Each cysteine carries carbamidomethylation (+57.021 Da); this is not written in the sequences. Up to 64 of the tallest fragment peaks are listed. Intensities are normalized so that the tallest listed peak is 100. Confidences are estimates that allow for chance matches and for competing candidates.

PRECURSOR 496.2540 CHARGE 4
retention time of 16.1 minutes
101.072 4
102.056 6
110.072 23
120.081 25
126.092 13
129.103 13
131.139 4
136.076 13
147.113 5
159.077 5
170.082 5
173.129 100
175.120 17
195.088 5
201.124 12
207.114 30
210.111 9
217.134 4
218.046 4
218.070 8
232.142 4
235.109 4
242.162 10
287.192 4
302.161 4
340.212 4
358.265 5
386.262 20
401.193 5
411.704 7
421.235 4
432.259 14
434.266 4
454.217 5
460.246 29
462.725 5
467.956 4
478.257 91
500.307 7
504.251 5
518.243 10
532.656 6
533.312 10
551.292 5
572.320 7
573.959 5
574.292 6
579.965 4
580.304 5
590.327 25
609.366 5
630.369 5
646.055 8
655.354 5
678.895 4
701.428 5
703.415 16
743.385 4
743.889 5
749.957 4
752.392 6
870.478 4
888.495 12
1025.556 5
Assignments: y1 = 175.120; y4 = 432.259; y5 = 533.312; y6 = 590.327; y7 = 703.415; y9 = 888.495; y10 = 1025.556; b2 = 201.124; y6-18 = 572.320; y9-18 = 870.478; a2 = 173.129; imm. Q = 101.072; imm. H = 110.072; imm. F = 120.081
Candidate sequences:
  SLSFGHNK[Malonyl]HGQLGTGSLR (prob. 90%)
Mods: malonylation on K8
Molecular formula: C84H132N28O28
Calculated monoisotopic mass: 1980.9766 Da
Explained intensity: 38%
Cleavages seen: 8 of 17
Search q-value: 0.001
Measured neutral mass: 1980.987 Da

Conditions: The biological material was derived from Zea mays. Qualitative survey of lysine malonylation in maize young leaves. Leaf protein pooled from three plants was digested, fractionated and enriched with an anti-malonyllysine antibody, then analysed by LC-MS/MS to map malonylation sites; there is no comparison between conditions. Proteolysis: trypsin. Recorded with HCD fragmentation (instrument: Q Exactive Plus).